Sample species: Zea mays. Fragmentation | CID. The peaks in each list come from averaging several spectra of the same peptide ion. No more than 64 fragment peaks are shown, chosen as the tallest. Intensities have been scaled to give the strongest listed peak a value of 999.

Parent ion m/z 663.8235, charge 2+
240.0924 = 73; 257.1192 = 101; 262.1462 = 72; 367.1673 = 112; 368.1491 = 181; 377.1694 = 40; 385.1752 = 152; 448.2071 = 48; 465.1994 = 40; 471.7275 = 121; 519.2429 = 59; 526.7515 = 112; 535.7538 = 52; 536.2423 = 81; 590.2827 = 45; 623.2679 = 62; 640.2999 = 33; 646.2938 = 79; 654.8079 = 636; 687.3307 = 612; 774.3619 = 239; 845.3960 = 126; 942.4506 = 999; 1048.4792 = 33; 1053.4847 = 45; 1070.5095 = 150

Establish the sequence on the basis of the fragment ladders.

The 2+ precursor ion, m/z 663.8235, has neutral mass 1325.632 Da.

y series, reading in from the C-terminus, initial value water plus a proton (19.018):
y2 262.1462: +243.1284 = a gap, perhaps D + K, or R + S
y3 377.1694: +115.0232 = D
y4 448.2071: +71.0377 = A
y5 519.2429: +71.0358 = A
y6 590.2827: +71.0398 = A
y7 687.3307: +97.0480 = P
y8 774.3619: +87.0312 = S
y9 845.3960: +71.0341 = A
y10 942.4506: +97.0546 = P
y11 1070.5095: +128.0589 = Q
Whole peptide (MH+) minus the last y ion: 256.13 = a mass that would fit Q + Q

The b ions, taken from the N-terminus, build up from a proton (1.007):
b2 257.1192: +256.1119 = a mass that would fit Q + Q
b3 385.1752: +128.0560 = Q
b 640.2999: +255.1247 = a gap that this step does not resolve

These singly charged ions give only part of the sequence: [256.1119 Da]QPASPAAAD[243.1284 Da].

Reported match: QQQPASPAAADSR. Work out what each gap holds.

QQ weighs 256.117, for the gap of 256.1119.
SR weighs 243.133, for the gap of 243.1284.
The peptide's calculated mass is 1325.632 Da.

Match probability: 99%
Assignments: {"240.09": "b2-NH3", "257.12": "b2", "262.15": "y2", "367.17": "b3-H2O", "368.15": "b3-NH3", "377.17": "y3", "385.18": "b3", "448.21": "y4", "465.20": "b4-NH3", "471.73": "y10++", "519.24": "y5", "526.75": "y11-H2O++", "535.75": "y11++", "536.24": "b5-NH3", "590.28": "y6", "623.27": "b6-NH3", "640.30": "b6", "654.81": "precursor-H2O++", "687.33": "y7", "774.36": "y8", "845.40": "y9", "942.45": "y10", "1053.48": "y11-NH3", "1070.51": "y11"}